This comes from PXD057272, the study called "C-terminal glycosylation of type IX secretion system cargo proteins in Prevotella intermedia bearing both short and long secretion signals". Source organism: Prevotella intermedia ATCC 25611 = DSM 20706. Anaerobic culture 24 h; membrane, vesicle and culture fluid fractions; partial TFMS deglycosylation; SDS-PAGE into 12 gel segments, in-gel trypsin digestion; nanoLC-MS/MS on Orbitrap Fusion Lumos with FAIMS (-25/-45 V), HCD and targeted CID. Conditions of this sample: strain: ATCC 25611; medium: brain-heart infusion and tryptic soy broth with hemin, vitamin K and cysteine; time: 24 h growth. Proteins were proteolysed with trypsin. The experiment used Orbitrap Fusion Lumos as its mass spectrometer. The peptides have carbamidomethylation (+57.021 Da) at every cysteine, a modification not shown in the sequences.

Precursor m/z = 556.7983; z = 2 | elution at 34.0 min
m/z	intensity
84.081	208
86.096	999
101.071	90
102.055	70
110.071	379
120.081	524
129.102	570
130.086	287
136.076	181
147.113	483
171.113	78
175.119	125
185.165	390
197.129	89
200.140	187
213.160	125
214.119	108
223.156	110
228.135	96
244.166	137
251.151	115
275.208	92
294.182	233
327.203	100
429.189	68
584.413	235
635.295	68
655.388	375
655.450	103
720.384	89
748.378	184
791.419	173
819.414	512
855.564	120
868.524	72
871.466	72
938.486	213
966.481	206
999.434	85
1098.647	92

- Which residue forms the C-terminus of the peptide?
  Residue: lysine (K).

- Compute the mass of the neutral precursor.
  1111.582 Da [(m/z − 1.00728) × 2].

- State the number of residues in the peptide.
  8 residues.

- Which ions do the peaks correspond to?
  147.113 is y1 | 294.182 is y2 | 635.295 is b4 | 748.378 is b5 | 819.414 is b6 | 966.481 is b7 | 129.102 is y1-H2O | 130.086 is y1-NH3 | 720.384 is a5 | 791.419 is a6 | 938.486 is a7 | 84.081 is K-NH3 immonium | 86.096 is L/I immonium | 102.055 is E immonium | 120.081 is F immonium | 136.076 is Y immonium

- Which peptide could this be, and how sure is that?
  WREYLAFK
How sure: very high
Close rivals: nothing close
Probable co-eluting peptide: IVNIQNESLAPVIKK (3+), giving 213.160 is b2 | 275.208 is y2 | 327.203 is b3 | 584.413 is y5 | 655.450 is y6 | 855.564 is y8 | 1098.647 is y10